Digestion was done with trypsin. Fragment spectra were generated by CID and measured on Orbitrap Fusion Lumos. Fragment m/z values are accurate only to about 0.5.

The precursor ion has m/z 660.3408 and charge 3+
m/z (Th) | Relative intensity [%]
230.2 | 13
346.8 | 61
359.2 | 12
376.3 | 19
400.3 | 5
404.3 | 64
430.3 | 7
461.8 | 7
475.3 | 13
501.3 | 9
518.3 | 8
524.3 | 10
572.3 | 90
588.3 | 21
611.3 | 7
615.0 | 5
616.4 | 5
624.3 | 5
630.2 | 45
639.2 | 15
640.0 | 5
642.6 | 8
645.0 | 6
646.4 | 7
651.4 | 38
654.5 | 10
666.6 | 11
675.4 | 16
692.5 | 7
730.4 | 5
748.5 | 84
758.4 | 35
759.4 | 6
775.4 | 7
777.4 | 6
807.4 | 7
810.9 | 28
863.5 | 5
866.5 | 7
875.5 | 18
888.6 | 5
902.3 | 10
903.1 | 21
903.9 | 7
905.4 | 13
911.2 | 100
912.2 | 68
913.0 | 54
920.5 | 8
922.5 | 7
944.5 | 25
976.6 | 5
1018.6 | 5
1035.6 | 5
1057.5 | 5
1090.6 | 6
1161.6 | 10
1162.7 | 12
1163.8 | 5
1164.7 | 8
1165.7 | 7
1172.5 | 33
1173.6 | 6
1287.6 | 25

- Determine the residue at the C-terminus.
  Arginine [R].

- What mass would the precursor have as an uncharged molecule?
  1978.001 Da, calculated as (m/z − 1.00728) × 3.

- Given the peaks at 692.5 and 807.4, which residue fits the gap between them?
  Peak-to-peak difference 114.9; matches aspartate (D), residue mass 115.0.

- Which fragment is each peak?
  404.3: y4++ | 346.8: y3++ | 630.2: b4 | 758.4: b5 | 1172.5: b8 | 810.9: y11++ | 1287.6: b9 | 944.5: b6 | 903.1: b11++ | 675.4: y8++ or y3-NH3 | 905.4: y5-NH3 | 359.2: b1 | 654.5: precursor-H2O+++ | 501.3: b3 | 518.3: y6++ | 922.5: y5 | 430.3: b2 | 611.3: y7++ | 807.4: y4 | 692.5: y3 | 461.8: y5++ | 775.4: y10++ | 759.4: b5 isotope | 1173.6: b8 isotope | 1018.6: y6-NH3 | 1035.6: y6 | 1057.5: b7

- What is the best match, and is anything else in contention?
  (tmt)-EAAEQWLDDC(cam)K(tmt)R
Probability: 99%

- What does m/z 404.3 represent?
  The ion y4++ gives the peak at m/z 404.3; it corresponds to the last 4 residues (DCKR), charge 2+.

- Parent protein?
  Protein furry homolog-like (FRYL, O94915), residues 2794 to 2805.

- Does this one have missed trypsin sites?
  Count: 1. Location: after K11.

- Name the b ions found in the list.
  b1, b2, b3, b4, b5, b6, b7, b8, b9 and b11.